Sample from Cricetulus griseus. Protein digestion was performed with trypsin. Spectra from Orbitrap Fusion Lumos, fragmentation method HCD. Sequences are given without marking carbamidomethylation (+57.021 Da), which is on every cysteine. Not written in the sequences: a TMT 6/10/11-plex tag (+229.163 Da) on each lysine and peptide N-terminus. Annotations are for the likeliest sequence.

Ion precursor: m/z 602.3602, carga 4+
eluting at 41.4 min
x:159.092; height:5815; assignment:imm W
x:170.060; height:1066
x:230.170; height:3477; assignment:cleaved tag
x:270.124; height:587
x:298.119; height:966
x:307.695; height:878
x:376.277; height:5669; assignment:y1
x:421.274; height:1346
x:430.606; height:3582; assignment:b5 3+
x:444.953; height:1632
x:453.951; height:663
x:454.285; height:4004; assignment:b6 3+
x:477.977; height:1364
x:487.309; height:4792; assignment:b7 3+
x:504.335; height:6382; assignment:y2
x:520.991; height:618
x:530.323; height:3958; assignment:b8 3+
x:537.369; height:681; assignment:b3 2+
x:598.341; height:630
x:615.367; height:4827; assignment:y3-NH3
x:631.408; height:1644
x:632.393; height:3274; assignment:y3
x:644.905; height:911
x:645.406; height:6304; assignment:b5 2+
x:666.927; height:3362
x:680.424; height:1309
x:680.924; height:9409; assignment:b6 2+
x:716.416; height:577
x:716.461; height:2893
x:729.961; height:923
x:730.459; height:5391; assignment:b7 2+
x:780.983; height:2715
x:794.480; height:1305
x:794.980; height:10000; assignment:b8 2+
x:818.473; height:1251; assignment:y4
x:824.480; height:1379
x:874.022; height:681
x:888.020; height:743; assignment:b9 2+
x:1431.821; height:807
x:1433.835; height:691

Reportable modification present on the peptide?
Nope.

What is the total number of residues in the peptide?
It contains 12 residues.

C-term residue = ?
K = lysine.

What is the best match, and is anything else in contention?
- KKESEAVEWQQK, probability 99%